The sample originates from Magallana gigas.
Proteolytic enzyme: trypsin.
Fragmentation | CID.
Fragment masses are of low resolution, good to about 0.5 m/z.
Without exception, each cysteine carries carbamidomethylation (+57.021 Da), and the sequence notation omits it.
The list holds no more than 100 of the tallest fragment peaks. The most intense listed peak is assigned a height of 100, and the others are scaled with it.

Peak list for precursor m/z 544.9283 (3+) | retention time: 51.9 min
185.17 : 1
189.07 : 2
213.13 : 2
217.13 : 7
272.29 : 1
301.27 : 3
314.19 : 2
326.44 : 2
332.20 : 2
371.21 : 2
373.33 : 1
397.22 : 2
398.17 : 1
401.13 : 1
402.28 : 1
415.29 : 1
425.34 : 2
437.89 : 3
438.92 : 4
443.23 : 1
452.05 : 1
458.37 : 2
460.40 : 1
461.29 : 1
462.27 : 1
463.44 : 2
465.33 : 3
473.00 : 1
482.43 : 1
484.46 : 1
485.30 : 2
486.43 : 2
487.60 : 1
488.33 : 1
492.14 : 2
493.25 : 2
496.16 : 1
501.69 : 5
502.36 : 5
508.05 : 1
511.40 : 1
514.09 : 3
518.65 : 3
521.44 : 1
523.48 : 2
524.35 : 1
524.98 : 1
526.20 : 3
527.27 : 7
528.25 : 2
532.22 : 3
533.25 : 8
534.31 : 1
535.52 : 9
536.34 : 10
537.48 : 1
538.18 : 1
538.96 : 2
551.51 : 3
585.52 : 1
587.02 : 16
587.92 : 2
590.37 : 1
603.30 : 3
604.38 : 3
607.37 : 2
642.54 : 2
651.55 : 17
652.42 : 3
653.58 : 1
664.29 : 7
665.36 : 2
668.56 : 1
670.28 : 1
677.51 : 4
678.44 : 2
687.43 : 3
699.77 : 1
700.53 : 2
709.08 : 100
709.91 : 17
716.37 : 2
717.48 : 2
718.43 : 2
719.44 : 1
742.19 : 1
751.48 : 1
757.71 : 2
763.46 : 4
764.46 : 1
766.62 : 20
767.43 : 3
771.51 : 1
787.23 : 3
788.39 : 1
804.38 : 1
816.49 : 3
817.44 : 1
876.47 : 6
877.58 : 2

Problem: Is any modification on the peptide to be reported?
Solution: No, none.

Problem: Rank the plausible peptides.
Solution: TDDEAVQREEEAIK (99%)

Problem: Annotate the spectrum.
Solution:
  189.07 a2
  217.13 b2
  437.89 y7²⁺
  532.22 b5
  551.51 y9²⁺
  587.02 y10²⁺
  651.55 y11²⁺
  687.43 b12²⁺
  709.08 y12²⁺
  718.43 y6
  719.44 y6 13C
  766.62 y13²⁺

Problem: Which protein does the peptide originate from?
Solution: Histidine kinase/HSP90-like ATPase domain-containing protein (A0A8W8LXQ1), residues 44 to 57; it is shared, with other genes numbering 1.

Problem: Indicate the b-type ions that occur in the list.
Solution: b2, b5 and b12.

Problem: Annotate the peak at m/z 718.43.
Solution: The peak at m/z 718.43 is the ion y6, which here means the last 6 residues (EEEAIK), charge 1+.